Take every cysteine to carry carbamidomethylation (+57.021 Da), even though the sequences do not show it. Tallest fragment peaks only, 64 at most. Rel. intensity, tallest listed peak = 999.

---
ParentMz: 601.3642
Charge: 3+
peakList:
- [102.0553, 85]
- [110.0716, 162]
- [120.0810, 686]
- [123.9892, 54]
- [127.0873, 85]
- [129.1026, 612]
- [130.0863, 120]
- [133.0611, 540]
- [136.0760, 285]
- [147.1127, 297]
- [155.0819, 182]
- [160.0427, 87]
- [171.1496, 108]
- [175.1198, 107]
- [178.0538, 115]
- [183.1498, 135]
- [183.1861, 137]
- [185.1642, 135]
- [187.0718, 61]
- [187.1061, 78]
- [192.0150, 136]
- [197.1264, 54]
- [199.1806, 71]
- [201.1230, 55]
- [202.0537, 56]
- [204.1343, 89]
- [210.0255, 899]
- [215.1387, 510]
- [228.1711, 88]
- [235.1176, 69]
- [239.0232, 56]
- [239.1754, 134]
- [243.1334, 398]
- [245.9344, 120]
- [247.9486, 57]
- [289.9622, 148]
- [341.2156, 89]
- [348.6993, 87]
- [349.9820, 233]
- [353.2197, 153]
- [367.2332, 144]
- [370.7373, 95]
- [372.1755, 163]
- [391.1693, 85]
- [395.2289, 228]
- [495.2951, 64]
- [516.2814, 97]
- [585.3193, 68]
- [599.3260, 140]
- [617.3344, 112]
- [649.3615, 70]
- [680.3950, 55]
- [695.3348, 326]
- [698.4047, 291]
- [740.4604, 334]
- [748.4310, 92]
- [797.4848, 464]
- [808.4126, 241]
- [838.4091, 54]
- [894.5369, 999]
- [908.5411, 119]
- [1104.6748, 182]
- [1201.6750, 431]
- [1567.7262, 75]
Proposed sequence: IEEVKVPLPGPGQVLVK, 90%
Modifications: none
Chemical formula: C84H144N20O23
Mass error: -0.3 ppm
Matched intensity: 39%
Observed mass: 1801.071 Da
Order taken from the database: I1-E2, V4-V6, P7-L8, P11-V16
Peak labels: 102.0553 -> immonium E; 129.1026 -> y1-H2O+; 130.0863 -> y1-NH3+; 147.1127 -> y1+; 215.1387 -> a2+; 228.1711 -> y2-H2O+; 243.1334 -> b2+; 341.2156 -> internal-QVL; 370.7373 -> y7++; 372.1755 -> b3+; 680.3950 -> b6-H2O+; 698.4047 -> b6+; 740.4604 -> y7+; 797.4848 -> y8+; 894.5369 -> y9+; 908.5411 -> b8+; 1104.6748 -> y11+

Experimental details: Digestion of the proteins employed trypsin. Instrument: Orbitrap Fusion. Peaks come from MaxQuant's processed lists, in which most multiply charged fragments are given as 1+.